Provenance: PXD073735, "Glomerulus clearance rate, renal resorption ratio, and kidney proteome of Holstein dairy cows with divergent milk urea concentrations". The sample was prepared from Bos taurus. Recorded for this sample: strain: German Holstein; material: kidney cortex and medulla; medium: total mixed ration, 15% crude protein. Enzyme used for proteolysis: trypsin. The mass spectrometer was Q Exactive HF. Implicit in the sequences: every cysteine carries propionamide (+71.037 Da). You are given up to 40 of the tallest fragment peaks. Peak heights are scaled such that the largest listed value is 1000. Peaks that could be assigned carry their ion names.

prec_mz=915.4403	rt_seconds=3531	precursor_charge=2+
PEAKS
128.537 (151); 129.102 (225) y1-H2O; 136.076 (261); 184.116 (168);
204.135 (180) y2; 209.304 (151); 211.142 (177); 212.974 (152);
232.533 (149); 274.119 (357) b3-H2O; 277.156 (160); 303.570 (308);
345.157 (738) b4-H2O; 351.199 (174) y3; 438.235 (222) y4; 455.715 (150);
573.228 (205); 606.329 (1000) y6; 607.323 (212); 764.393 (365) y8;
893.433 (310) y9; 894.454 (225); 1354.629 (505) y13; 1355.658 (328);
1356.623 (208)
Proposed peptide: GFSAISCTVEGTPASFGK
How sure: good, 90%
Molecular formula: C80H124N20O27S
Calculated monoisotopic mass: 1828.8666 Da
Error: -0.3 ppm
Intensity explained: 58%
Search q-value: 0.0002
Protein: Multivesicular body subunit 12A (MVB12A, Q3T0N1)
Protein positions: 27-44
Order not fixed by the main ion series: G1-I5, S6-V9, G11-T12, P13-A14, G17-K18